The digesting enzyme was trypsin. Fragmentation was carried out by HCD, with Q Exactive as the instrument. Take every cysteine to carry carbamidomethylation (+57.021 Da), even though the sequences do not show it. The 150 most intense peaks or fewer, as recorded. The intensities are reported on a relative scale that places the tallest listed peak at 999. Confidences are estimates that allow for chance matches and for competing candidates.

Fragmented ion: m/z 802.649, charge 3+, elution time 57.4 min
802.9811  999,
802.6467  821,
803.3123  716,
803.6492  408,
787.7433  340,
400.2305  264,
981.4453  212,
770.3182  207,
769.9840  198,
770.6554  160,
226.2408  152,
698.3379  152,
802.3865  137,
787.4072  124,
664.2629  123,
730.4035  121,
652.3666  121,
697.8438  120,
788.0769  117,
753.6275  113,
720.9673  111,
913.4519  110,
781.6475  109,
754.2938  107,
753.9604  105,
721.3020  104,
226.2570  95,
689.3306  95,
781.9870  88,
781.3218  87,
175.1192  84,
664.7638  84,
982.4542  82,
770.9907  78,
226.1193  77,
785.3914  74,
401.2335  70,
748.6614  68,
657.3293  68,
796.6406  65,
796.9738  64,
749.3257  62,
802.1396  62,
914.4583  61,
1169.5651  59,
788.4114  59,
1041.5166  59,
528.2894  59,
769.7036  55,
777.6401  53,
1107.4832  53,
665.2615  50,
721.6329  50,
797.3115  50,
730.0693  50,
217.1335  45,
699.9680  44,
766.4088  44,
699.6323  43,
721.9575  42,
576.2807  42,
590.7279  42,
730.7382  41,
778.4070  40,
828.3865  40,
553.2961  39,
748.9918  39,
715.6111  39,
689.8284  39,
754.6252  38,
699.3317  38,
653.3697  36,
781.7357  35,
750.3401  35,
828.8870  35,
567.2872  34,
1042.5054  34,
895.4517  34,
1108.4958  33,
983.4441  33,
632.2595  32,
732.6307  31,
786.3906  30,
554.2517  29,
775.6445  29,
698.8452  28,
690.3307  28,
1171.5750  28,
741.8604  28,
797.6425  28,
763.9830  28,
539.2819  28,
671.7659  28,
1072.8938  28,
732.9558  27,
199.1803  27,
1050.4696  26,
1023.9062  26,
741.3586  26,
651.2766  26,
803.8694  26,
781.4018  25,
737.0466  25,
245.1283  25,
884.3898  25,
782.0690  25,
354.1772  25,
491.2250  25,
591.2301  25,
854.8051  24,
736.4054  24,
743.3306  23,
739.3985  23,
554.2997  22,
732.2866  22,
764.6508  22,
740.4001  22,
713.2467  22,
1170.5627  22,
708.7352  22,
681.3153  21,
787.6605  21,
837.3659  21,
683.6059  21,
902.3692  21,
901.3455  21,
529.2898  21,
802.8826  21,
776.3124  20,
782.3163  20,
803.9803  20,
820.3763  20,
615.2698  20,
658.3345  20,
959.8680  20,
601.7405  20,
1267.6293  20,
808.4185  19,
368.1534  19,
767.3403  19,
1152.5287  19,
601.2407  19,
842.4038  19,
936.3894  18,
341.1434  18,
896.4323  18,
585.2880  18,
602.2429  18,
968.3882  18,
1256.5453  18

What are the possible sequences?
FPQDM[+15.9949]HEYHGS[+79.9663]PGEMGTSFR (prob. 99%)

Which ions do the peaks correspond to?
| m/z | ion |
|---|---|
| 175.1192 | y1 |
| 567.2872 | y5 |
| 698.3379 | y6 |
| 884.3898 | y8 |
| 981.4453 | y9 |
| 491.2250 | y9²⁺ |
| 671.7659 | y12²⁺ |
| 959.8680 | y16²⁺ |
| 753.6275 | y19³⁺ |
| 245.1283 | b2 |
| 901.3455 | b7 |
| 601.2407 | b9²⁺ |
| 713.2467 | b11²⁺ |
| 854.8051 | b14²⁺ |
| 1050.4696 | y10-H3PO4 |
| 1107.4832 | y11-H3PO4 |
| 554.2517 | y11-H3PO4²⁺ |
| 837.3659 | y15-H3PO4²⁺ |
| 968.3882 | y17-H3PO4²⁺ |
| 1072.8938 | y18-NH3²⁺ |
| 664.2629 | b11-H3PO4²⁺ |
| 217.1335 | a2 |
| 769.9840 | parent-H3PO4³⁺ |
| 796.6406 | parent-H2O³⁺ |
| 802.6467 | parent³⁺ |
| 341.1434 | internal PQD |
| 601.7405 | b9²⁺ M+1 |
| 602.2429 | b9²⁺ M+2 |
| 664.7638 | b11-H3PO4²⁺ M+1 |
| 665.2615 | b11-H3PO4²⁺ M+2 |
| 753.9604 | y19³⁺ M+1 |
| 754.2938 | y19³⁺ M+2 |
| 754.6252 | y19³⁺ M+3 |
| 770.3182 | parent-H3PO4³⁺ M+1 |
| 770.6554 | parent-H3PO4³⁺ M+2 |
| 770.9907 | parent-H3PO4³⁺ M+3 |
| 796.9738 | parent-H2O³⁺ M+1 |
| 797.3115 | parent-H2O³⁺ M+2 |
| 797.6425 | parent-H2O³⁺ M+3 |
| 802.9811 | parent³⁺ M+1 |
| 803.3123 | parent³⁺ M+2 |
| 803.6492 | parent³⁺ M+3 |
| 982.4542 | y9 M+1 |
| 1108.4958 | y11-H3PO4 M+1 |